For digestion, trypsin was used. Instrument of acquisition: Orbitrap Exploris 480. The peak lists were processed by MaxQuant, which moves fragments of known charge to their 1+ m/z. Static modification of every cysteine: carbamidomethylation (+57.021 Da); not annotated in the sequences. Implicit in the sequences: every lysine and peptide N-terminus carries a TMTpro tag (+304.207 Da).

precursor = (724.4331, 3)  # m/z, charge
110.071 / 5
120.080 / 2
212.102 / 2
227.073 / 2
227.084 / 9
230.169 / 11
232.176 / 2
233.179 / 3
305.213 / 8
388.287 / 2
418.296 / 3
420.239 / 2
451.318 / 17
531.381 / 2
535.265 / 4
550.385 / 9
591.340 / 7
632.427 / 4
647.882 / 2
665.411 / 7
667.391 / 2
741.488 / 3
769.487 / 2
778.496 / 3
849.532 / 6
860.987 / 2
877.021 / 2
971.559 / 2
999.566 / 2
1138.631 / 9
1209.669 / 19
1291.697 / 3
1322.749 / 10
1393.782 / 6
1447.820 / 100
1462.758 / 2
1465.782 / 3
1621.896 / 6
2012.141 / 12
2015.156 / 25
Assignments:
* 451.318 = y1 +K
* 550.385 = y2 +V
* 665.411 = y3 +D
* 778.496 = y4 +L
* 849.532 = y5 +A
* 420.239 = b1 +D
* 535.265 = b2 +D
* 1138.631 = b5 +KGN
* 1209.669 = b6 +A
* 1322.749 = b7 +I
* 1393.782 = b8 +A
* 1621.896 = b10 +LD
* 860.987 = b11++ +V
* 305.213 = intact tag
Putative peptide: DDKGNAIALDVK
Match probability: 99%
PTMs: only the fixed ones; Calculated monoisotopic mass: 2170.2779 Da; Precursor mass error: -0.2 ppm; Stretches of unproven order: K3-N5